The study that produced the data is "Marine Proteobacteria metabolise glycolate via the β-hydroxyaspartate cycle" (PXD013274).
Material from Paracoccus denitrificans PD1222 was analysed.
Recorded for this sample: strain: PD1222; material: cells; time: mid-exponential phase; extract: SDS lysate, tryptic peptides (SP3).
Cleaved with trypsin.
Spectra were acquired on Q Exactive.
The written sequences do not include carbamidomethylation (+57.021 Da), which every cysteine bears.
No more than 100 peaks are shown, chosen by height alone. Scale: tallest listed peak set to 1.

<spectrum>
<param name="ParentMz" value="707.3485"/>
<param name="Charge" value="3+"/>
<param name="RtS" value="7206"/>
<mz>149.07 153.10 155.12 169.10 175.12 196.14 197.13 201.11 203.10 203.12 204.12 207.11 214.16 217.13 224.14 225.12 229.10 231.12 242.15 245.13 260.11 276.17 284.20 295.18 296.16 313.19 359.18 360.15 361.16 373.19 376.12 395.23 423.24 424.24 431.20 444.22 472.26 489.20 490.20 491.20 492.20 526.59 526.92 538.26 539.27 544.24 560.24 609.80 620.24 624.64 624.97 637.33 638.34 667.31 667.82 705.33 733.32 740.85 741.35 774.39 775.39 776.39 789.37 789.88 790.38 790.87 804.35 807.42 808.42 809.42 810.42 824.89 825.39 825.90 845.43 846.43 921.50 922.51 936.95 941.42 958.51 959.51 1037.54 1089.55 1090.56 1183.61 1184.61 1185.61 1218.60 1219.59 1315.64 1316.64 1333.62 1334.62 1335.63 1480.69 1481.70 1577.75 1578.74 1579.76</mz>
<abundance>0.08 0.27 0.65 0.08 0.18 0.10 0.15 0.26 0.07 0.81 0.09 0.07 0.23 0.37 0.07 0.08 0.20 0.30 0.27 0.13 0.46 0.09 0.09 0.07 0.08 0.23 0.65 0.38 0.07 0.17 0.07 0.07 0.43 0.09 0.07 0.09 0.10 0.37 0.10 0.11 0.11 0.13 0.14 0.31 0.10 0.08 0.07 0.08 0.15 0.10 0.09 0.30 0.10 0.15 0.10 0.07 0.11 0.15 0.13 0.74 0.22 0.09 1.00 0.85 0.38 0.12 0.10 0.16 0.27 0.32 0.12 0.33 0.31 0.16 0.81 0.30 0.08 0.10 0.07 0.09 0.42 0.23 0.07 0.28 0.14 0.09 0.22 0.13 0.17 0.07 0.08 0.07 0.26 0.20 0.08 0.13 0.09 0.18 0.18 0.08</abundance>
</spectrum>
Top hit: VMQLAPFDEMLAHVDFTR, probability 0.99
Calculated monoisotopic mass: 2119.0231 Da; Precursor mass error: +0.3 ppm; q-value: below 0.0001; Protein match: Glutamine-dependent NAD(+) synthetase (nadE, A1B0C1); Taxon: Paracoccus denitrificans; Observed mass: 2119.024 Da; Order not shown by the fragments: V1-M2
Peak annotations: y13^2+ = 789.37 | y13^2+ 13C = 789.88 | y7 = 845.43 | a2 = 203.12 | y6 = 774.39 | b3 = 359.18 | internal MQ = 260.11 | y3 = 423.24 | y8 = 958.51 | y13^2+ 13C2 = 790.38 | internal PF-CO = 217.13 | internal PFDE = 489.20 | y14^2+ = 824.89 | y4 = 538.26 | y14^2+ 13C = 825.39 | y7 13C = 846.43 | b2 = 231.12 | y5 = 637.33 | y9 = 1089.55 | internal QL = 242.15 | y11 = 1333.62 | internal QL-CO = 214.16 | y8 13C = 959.51 | internal QLA = 313.19 | y6 13C = 775.39 | y11 13C = 1334.62 | y13 = 1577.75 | y1 = 175.12 | y13 13C = 1578.74 | internal MQL = 373.19 | y10 = 1218.60 | y14^2+ 13C2 = 825.90 | internal PFDEM = 620.24 | y11^2+ = 667.31 | y12^2+ = 740.85 | y9 13C = 1090.56 | internal PF = 245.13 | y12^2+ 13C = 741.35 | y12 = 1480.69 | y13^2+ 13C3 = 790.87 | internal PFDEML = 733.32 | y11^2+ 13C = 667.82 | y4 13C = 539.27 | b4 = 472.26 | internal PFDE 13C = 490.20 | y5 13C = 638.34 | y2 = 276.17 | y3 13C = 424.24 | a2 13C = 204.12 | y12 13C = 1481.70 | internal AP = 169.10 | y10^2+ = 609.80 | y11 13C2 = 1335.63 | y10 13C = 1219.59 | internal APFD = 431.20 | y16-NH3^2+ = 936.95 | internal DEM = 376.12